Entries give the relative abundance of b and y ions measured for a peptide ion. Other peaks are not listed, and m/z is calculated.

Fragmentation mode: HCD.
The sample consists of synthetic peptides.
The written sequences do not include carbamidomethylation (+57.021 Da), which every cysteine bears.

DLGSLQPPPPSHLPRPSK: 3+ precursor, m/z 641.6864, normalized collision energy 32
147.113 (8) <y1> / 229.118 (18) <b2> / 286.140 (10) <b3> / 331.198 (2) <y3> / 373.172 (13) <b4> / 417.751 (1) <y7^2> /
461.267 (1) <y8^2> / 486.256 (6) <b5> / 509.793 (6) <y9^2> / 558.320 (52) <y10^2> / 584.352 (8) <y5> / 606.846 (47) <y11^2> /
614.314 (6) <b6> / 655.372 (100) <y12^2> / 697.436 (3) <y6> / 847.970 (4) <y16^2> / 921.526 (2) <y8> / 1018.579 (9) <y9> /
1089.557 (1) <b11> / 1115.632 (14) <y10> / 1212.685 (8) <y11> / 1309.738 (7) <y12>

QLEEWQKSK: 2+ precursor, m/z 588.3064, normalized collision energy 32
147.113 (34) <y1> / 234.145 (89) <y2> / 242.150 (33) <b2> / 338.692 (5) <y5^2> / 362.240 (65) <y3> / 371.193 (14) <b3> /
403.214 (10) <y6^2> / 467.735 (17) <y7^2> / 490.298 (43) <y4> / 500.235 (5) <b4> / 515.254 (8) <b8^2> / 524.277 (18) <y8^2> /
676.378 (80) <y5> / 686.314 (4) <b5> / 805.420 (53) <y6> / 814.373 (3) <b6> / 934.463 (100) <y7> / 1029.500 (6) <b8> /
1047.547 (14) <y8>

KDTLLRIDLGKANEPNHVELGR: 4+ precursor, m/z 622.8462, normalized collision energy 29
175.119 (24) <y1> / 244.129 (11) <b2> / 345.224 (7) <y3> / 355.701 (16) <y6^2> / 461.249 (36) <y8^2> / 474.267 (39) <y4> /
478.282 (13) <b8^2> / 511.943 (13) <y14^3> / 573.336 (30) <y5> / 582.791 (6) <y10^2> / 639.350 (15) <b17^3> / 640.013 (8) <y17^3> /
672.373 (16) <b18^3> / 677.708 (9) <y18^3> / 710.394 (13) <y6> / 710.868 (13) <y13^2> / 715.387 (23) <b19^3> / 715.403 (23) <y19^3> /
749.085 (48) <y20^3> / 767.410 (14) <y14^2> / 784.444 (16) <b14^2> / 787.428 (100) <y21^3> / 824.437 (9) <y7> / 921.490 (21) <y8>

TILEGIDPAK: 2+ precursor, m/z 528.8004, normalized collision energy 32
147.113 (6) <y1> / 215.139 (63) <b2> / 218.150 (5) <y2> / 315.203 (76) <y3> / 328.223 (6) <b3> / 421.735 (2) <y8^2> /
430.230 (12) <y4> / 543.314 (3) <y5> / 600.335 (41) <y6> / 729.378 (37) <y7> / 842.462 (100) <y8> / 955.546 (1) <y9>

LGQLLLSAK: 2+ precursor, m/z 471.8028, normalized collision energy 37
147.113 (33) <y1> / 171.113 (30) <b2> / 209.637 (1) <y4^2> / 218.150 (31) <y2> / 266.179 (1) <y5^2> / 299.171 (83) <b3> /
305.182 (100) <y3> / 386.750 (1) <y7^2> / 412.255 (22) <b4> / 418.266 (66) <y4> / 525.340 (4) <b5> / 531.350 (47) <y5> /
644.434 (33) <y6> / 772.493 (6) <y7> / 829.514 (33) <y8>

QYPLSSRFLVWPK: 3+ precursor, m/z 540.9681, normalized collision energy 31
147.113 (12) <y1> / 244.166 (53) <y2> / 292.129 (7) <b2> / 430.245 (9) <y3> / 516.803 (5) <y8^2> / 529.313 (2) <y4> /
560.319 (34) <y9^2> / 616.861 (22) <y10^2> / 665.388 (100) <y11^2> / 737.896 (1) <b12^2> / 746.919 (3) <y12^2> / 1119.631 (2) <y9>